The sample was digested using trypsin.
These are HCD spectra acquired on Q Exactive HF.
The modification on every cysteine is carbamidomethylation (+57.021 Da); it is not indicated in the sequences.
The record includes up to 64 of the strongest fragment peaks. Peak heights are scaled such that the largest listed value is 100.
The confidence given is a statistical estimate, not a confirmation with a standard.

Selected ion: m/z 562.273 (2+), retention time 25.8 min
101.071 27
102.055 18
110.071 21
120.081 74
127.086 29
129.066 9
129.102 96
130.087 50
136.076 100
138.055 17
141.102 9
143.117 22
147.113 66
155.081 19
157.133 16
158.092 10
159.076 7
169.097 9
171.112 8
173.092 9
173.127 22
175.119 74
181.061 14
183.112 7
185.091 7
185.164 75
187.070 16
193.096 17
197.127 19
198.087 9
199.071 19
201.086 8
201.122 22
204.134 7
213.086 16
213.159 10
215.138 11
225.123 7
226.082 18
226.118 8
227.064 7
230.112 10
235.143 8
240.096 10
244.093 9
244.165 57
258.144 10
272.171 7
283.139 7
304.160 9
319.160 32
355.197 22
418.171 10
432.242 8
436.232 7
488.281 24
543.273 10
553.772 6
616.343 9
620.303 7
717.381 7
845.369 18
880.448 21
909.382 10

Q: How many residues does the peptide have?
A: The peptide has 9 residues.

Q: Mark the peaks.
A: 136.076 Imm-Y, 175.119 y1, 101.071 a1, 488.281 y4, 880.448 y7, 226.082 b2-H2O, 102.055 Imm-E, 158.092 y1-NH3, 244.093 b2, 304.160 y2, 616.343 y5, 717.381 y6, 227.064 b2-NH3

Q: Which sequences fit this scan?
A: QDYTQALER
Posterior probability: 0.99

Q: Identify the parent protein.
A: Uncharacterized protein (PTTT1_LOCUS25114, A0A8J9T6N9), residues 92 to 100.

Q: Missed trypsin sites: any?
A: No, none.

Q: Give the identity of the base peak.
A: The annotation at m/z 136.076 is Imm-Y, which stands for the immonium ion of tyrosine.